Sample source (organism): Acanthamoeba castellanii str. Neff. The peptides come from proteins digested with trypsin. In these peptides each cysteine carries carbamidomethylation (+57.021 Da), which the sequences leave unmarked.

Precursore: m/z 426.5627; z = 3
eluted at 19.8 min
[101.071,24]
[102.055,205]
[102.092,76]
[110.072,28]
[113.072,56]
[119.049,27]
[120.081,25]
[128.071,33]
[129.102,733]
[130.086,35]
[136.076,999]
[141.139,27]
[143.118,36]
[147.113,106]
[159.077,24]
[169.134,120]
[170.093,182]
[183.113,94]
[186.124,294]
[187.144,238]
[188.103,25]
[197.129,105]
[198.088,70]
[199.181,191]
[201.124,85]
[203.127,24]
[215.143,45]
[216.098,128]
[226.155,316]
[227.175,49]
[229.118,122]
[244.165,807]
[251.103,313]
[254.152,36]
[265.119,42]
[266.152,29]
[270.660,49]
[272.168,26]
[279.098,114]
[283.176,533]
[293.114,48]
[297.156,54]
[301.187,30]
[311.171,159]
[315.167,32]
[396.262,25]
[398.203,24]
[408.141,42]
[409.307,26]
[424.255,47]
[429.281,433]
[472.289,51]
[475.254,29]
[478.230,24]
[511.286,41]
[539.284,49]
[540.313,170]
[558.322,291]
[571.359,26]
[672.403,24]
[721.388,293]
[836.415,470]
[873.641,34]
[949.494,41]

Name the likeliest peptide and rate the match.
GGTLIDYEGKPK
Estimated confidence: near certain, 99%

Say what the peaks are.
147.113 [y1], 244.165 [y2], 429.281 [y4], 215.143 [y4 2+], 558.322 [y5], 721.388 [y6], 836.415 [y7], 949.494 [y8], 475.254 [y8 2+], 216.098 [b3], 129.102 [y1-H2O], 130.086 [y1-NH3], 226.155 [y2-H2O], 540.313 [y5-H2O], 270.660 [y5-H2O 2+], 198.088 [b3-H2O], 311.171 [b4-H2O], 424.255 [b5-H2O], 539.284 [b6-H2O], 188.103 [a3], 159.077 [internal GT], 186.124 [internal GK], 199.181 [internal LI-CO], 201.124 [internal ID-CO], 227.175 [internal LI], 229.118 [internal ID], 251.103 [internal DY-CO], 265.119 [internal YE-CO], 279.098 [internal DY], 283.176 [internal GKP], 293.114 [internal YE], 297.156 [internal EGK-H2O], 315.167 [internal EGK], 408.141 [internal DYE], 478.230 [internal YEGK], 102.055 [immonium E], 136.076 [immonium Y]

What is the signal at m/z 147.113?
You are looking at y1 at m/z 147.113, which corresponds to the last residue (K), charge 1+.

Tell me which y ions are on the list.
y1, y2, y4, y5, y6, y7 and y8.